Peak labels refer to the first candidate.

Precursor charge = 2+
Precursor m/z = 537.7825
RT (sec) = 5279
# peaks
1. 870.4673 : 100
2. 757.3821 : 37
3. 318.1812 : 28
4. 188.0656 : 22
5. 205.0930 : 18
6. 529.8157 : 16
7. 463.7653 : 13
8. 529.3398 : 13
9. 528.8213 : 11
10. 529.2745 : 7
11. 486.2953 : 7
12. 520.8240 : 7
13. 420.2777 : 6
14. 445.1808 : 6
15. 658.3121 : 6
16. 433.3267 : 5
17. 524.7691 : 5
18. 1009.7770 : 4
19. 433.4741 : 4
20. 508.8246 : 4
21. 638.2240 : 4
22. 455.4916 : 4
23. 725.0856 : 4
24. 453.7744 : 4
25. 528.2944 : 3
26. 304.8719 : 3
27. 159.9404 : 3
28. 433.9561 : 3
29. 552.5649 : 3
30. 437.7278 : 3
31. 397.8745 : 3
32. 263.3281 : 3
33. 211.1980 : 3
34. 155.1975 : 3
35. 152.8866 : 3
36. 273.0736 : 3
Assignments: 318.1812 (y_2+), 529.2745 (b_5+), 658.3121 (b_6+), 757.3821 (b_7+), 870.4673 (b_8+)
Sequence: KANTNEVLW, probability 0.98
Mods: none
Theoretical neutral mass: 1073.5506 Da
Explained intensity: 48%
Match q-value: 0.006
Species: Homo sapiens
Measured neutral mass: 1073.550 Da
Residues whose order the peaks leave open: K1-N5

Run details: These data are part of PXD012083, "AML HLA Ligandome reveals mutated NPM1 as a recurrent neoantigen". Sample origin: Homo sapiens. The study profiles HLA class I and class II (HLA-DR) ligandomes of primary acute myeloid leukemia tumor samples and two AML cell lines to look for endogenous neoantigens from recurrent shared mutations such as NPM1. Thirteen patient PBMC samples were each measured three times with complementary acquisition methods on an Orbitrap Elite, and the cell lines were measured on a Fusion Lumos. The sample: material: peripheral blood mononuclear cells; clinical group: acute myeloid leukemia; extract: HLA-bound peptides (immunoprecipitation). A protease was not used on the sample before the peptides were measured. Fragmentation was done with CID.